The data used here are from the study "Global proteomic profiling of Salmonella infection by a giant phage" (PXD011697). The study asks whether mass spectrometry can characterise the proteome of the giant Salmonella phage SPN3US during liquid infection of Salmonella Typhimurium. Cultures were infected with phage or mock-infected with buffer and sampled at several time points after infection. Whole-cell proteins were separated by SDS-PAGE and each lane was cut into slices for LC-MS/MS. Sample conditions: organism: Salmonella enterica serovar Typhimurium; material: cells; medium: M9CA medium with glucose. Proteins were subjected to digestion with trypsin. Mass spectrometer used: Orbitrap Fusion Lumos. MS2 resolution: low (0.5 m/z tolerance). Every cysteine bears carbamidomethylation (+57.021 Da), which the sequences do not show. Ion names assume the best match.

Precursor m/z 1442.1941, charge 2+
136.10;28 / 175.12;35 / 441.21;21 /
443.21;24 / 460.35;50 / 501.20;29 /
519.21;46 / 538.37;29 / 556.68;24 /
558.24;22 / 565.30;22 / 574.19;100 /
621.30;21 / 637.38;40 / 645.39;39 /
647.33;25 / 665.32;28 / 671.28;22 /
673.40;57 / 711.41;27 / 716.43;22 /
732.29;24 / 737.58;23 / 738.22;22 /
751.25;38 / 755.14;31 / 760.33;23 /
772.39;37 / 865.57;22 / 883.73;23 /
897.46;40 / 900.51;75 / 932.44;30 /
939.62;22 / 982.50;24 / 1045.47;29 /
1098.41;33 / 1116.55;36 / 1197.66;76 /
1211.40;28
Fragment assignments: y4 at 460.35 | y5 at 574.19 | y6 at 673.40 | y7 at 772.39 | y8 at 900.51 | y11 at 1197.66 | b5 at 519.21 | b8 at 932.44 | b9 at 1045.47 | b10 at 1116.55 | y4-NH3 at 443.21 | y9-NH3 at 982.50 | b5-H2O at 501.20 | b6-NH3 at 665.32 | b7-H2O at 751.25 | b10-H2O at 1098.41 | Y immonium at 136.10
Putative IDs:
#1 SADNMYSYLALVQDDPTVQVVNNAQK, probable
Formula: C124H195N33O44S
Monoisotopic mass: 2882.3756 Da
Mass error: -0.7 ppm
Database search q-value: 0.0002
Observed mass: 2882.374 Da
Residues the ladder does not order: S1-M5, Y6-Y8, L11-D15, P16-V18, N23-K26